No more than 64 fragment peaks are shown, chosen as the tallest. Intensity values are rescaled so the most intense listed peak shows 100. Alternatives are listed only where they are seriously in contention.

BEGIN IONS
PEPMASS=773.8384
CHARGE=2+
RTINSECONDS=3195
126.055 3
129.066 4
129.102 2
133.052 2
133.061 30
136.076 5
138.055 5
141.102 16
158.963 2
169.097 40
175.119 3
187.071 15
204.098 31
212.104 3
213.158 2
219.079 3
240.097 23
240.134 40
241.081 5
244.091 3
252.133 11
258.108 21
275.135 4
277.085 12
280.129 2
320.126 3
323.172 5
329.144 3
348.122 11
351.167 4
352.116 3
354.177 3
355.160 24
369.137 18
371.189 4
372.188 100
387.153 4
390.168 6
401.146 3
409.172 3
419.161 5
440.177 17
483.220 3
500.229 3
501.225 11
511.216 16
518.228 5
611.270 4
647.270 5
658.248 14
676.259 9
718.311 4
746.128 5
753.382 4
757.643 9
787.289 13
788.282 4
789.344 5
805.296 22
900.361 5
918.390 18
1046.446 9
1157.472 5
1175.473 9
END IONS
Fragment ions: 133.061 y1 | 141.102 internal-PA-CO | 169.097 internal-PA | 187.071 y2-NH3 | 204.098 y2 | 219.079 internal-AM[+15.9949] | 240.097 b2-H2O | 240.134 internal-PAA | 241.081 b2-NH3 | 258.108 b2 | 275.135 y3 | 277.085 internal-M[+15.9949]E | 329.144 internal-QEA | 348.122 internal-AM[+15.9949]E | 354.177 y4-H2O | 355.160 y4-NH3 | 369.137 b3-H2O | 372.188 y4 | 387.153 b3 | 390.168 internal-M[+15.9949]EI | 419.161 internal-EAAM[+15.9949] | 440.177 b4-H2O | 483.220 y5-H2O | 501.225 y5 | 511.216 b5-H2O | 518.228 internal-M[+15.9949]EIQ | 611.270 y6-H2O | 658.248 b6-H2O | 676.259 b6 | 787.289 b7-H2O | 788.282 b7-NH3 | 805.296 b7 | 918.390 b8 | 1046.446 b9 | 1157.472 b10-H2O | 1175.473 b10
Best candidate: EQEAAM[+15.9949]EIQEPAAN
Conf.: high
Formula: C62H99N17O27S | Intensity explained: 84% | Cleavages seen: 10 of 13 | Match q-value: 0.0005 | Protein: PHD finger protein 3 (PHF3, Q92576) | Position in protein: 1069-1082 | Measured neutral mass: 1545.662 Da | Termini: one end was not made by the enzyme | Order taken from the database: E1-Q2, A4-M6

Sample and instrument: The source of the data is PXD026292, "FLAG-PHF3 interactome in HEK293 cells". The analysed material came from Homo sapiens. Recorded for this sample: strain: HEK293T; material: cells (anti-FLAG immunoprecipitate); time: 48 h after transfection; extract: glycine eluate, trypsin digest. Cleaved with trypsin. Measured on Q Exactive (HCD).